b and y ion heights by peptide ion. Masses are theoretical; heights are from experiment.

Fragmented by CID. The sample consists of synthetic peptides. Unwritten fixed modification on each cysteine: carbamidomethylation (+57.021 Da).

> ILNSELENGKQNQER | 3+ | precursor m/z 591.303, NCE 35
175.119(1) y(1)
216.614(1) y(3)(2+)
227.175(6) b(2)
273.635(1) y(4)(2+)
304.162(1) y(2)
337.664(1) y(5)(2+)
341.218(1) b(3)
401.712(1) y(6)(2+)
428.250(1) b(4)
430.223(1) y(7)(2+)
432.220(1) y(3)
487.244(2) y(8)(2+)
546.263(1) y(4)
549.793(1) b(10)(2+)
551.765(2) y(9)(2+)
557.293(2) b(5)
608.307(8) y(10)(2+)
613.822(1) b(11)(2+)
670.377(1) b(6)
670.844(1) b(12)(2+)
672.829(5) y(11)(2+)
674.322(1) y(5)
716.345(12) y(12)(2+)
734.873(1) b(13)(2+)
773.366(100) y(13)(2+)
799.394(1) b(14)(2+)
799.420(1) b(7)
829.908(12) y(14)(2+)
859.438(1) y(7)
913.463(1) b(8)
970.484(1) b(9)
1098.579(1) b(10)
1102.524(1) y(9)

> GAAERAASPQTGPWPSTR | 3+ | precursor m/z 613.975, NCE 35
175.119(1) y(1)
182.103(1) y(3)(2+)
200.103(1) b(3)
230.629(2) y(4)(2+)
243.127(1) b(5)(2+)
276.167(2) y(2)
314.164(1) b(7)(2+)
323.669(1) y(5)(2+)
329.146(2) b(4)
357.680(2) b(8)(2+)
363.199(3) y(3)
372.195(42) y(6)(2+)
400.706(18) y(7)(2+)
406.206(4) b(9)(2+)
451.230(15) y(8)(2+)
460.251(58) y(4)
470.236(20) b(10)(2+)
485.247(8) b(5)
515.259(6) y(9)(2+)
520.760(38) b(11)(2+)
549.270(62) b(12)(2+)
556.284(7) b(6)
563.786(100) y(10)(2+)
597.797(10) b(13)(2+)
607.302(24) y(11)(2+)
627.321(46) b(7)
642.820(5) y(12)(2+)
646.331(7) y(5)
678.339(5) y(13)(2+)
690.836(41) b(14)(2+)
714.353(67) b(8)
739.363(3) b(15)(2+)
743.383(95) y(6)
756.389(7) y(14)(2+)
782.879(4) b(16)(2+)
800.405(40) y(7)
811.406(4) b(9)
820.911(5) y(15)(2+)
856.429(11) y(16)(2+)
891.948(1) y(17)(2+)
901.453(24) y(8)
939.464(14) b(10)
1029.511(2) y(9)
1040.512(12) b(11)
1097.533(15) b(12)
1126.564(1) y(10)
1194.586(1) b(13)
1213.596(1) y(11)
1355.670(1) y(13)
1380.666(1) b(14)

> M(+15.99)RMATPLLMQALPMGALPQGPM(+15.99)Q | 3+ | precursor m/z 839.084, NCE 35
253.614(1) b(4)(2+)
294.112(3) y(2)
304.138(2) b(5)(2+)
304.144(2) b(2)
391.165(7) y(3)
409.207(3) b(7)(2+)
448.186(15) y(4)
465.749(6) b(8)(2+)
506.221(2) b(4)
531.269(12) b(9)(2+)
576.245(4) y(5)
595.298(13) b(10)(2+)
607.269(4) b(5)
630.817(21) b(11)(2+)
673.297(100) y(6)
687.359(88) b(12)(2+)
704.322(13) b(6)
786.381(38) y(7)
801.405(52) b(14)(2+)
817.406(84) b(7)
829.916(29) b(15)(2+)
857.419(12) y(8)
865.435(18) b(16)(2+)
914.440(31) y(9)
921.977(96) b(17)(2+)
930.490(12) b(8)
970.503(11) b(18)(2+)
1034.532(42) b(19)(2+)
1045.480(13) y(10)
1061.530(10) b(9)
1063.043(18) b(20)(2+)
1111.569(13) b(21)(2+)
1142.533(68) y(11)
1184.604(37) y(22)(2+)
1185.087(37) b(22)(2+)
1189.589(4) b(10)
1255.617(12) y(12)
1260.626(2) b(11)
1326.654(1) y(13)
1373.710(6) b(12)
1454.713(3) y(14)
1470.763(2) b(13)
1585.754(1) y(15)
1842.946(1) b(17)